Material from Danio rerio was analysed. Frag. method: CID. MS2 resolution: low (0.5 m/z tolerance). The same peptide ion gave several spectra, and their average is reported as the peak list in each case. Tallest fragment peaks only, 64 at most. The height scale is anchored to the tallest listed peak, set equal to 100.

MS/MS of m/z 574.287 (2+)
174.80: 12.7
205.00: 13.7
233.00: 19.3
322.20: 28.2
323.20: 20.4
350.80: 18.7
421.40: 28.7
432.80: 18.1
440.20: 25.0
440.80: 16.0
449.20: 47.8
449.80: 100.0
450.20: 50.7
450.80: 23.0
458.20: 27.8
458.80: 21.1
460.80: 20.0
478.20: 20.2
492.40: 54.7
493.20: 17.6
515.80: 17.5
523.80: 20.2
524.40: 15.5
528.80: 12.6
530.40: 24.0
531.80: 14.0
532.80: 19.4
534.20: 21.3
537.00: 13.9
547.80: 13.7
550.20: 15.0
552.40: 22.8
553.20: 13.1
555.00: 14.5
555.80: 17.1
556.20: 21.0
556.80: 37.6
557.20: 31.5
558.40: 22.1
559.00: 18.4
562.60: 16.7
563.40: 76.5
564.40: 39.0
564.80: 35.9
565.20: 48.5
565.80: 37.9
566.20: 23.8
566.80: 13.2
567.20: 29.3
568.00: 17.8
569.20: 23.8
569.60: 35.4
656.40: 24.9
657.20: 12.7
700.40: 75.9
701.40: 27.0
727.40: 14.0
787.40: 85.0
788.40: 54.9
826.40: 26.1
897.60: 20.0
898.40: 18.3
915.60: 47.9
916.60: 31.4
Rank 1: TMQSHAAVFR
Confidence: firm, 99%
Bonds covered: 8 of 9 | From protein: Succinate dehydrogenase [ubiquinone] flavoprotein subunit, mitochondrial (sdha, Q7ZVF3) | Position in protein: 515-524
Fragment annotation:
y7	787.40
y5	563.40
y6	700.40
y7 iso1	788.40
y4	492.40
parent-H2O^2	565.20
y8	915.60
y8 iso1	916.60
b5-H2O	567.20
y3	421.40
y2	322.20
y6 iso1	701.40
b8	826.40
b6	656.40
y9^2	523.80
b2	233.00
y6^2	350.80
y4 iso1	493.20
b7	727.40